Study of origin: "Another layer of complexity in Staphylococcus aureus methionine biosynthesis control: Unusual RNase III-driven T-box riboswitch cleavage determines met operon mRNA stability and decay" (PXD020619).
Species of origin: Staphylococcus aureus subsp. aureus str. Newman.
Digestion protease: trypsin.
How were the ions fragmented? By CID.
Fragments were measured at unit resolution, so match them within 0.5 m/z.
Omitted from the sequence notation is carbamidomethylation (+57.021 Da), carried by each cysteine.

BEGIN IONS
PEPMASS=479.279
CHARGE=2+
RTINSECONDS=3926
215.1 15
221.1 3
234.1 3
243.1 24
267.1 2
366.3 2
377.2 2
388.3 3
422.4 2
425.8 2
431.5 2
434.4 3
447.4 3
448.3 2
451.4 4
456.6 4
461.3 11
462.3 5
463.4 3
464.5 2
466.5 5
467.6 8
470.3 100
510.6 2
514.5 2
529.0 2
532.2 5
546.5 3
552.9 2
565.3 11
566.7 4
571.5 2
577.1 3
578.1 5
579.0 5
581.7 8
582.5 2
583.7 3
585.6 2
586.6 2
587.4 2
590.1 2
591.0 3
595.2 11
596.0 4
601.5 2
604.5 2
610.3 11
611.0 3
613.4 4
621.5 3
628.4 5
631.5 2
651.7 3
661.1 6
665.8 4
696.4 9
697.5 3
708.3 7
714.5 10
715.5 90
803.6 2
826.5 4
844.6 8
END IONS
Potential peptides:
* IESGGFVLK(+8.01) (prob. 0.99)
Modifications: a heavy SILAC label on K9
Elemental formula: C38[13C]6H72N8[15N]2O13
Share of listed intensity explained: 53%
Cleavages seen: 6 of 8
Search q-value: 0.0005
Protein's organism: Staphylococcus aureus
Observed mass: 956.543 Da
Order taken from the database: F6-L8
Labelled peaks: 470.3 (precursor-H2O++); 715.5 (y7+); 243.1 (b2+); 215.1 (a2+); 844.6 (y8+); 628.4 (y6+); 826.5 (y8-H2O+); 803.6 (b8+); 514.5 (y4+); 571.5 (y5+)